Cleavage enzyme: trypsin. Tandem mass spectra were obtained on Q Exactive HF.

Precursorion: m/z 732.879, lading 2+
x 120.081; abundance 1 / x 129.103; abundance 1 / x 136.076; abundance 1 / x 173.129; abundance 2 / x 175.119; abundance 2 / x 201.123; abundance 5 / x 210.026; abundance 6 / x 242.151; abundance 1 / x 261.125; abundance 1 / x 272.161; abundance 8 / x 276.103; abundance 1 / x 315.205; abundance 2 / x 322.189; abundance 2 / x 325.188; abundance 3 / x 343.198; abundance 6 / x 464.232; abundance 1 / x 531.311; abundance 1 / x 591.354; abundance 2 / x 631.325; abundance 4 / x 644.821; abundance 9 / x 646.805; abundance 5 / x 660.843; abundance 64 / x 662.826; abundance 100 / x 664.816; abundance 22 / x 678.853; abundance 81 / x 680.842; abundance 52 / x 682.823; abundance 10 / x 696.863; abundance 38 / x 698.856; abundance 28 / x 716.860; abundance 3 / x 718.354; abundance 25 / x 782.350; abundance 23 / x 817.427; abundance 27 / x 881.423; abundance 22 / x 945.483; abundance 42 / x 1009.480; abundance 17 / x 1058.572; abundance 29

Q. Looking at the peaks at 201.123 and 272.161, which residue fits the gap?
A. They sit 71.038 apart, and that matches alanine (A) (residue mass 71.037).

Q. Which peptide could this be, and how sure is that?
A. SLAALQVSPM[Oxidation]EFR - confident

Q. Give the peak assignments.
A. 120.081 (imm. F); 173.129 (a2); 175.119 (y1); 201.123 (b2); 272.161 (b3); 315.205 (a4); 322.189 (y2); 325.188 (b4-H2O); 343.198 (b4); 631.325 (y5-CH4SO); 718.354 (y6-CH4SO); 782.350 (y6); 817.427 (y7-CH4SO); 881.423 (y7); 945.483 (y8-CH4SO); 1009.480 (y8); 1058.572 (y9-CH4SO)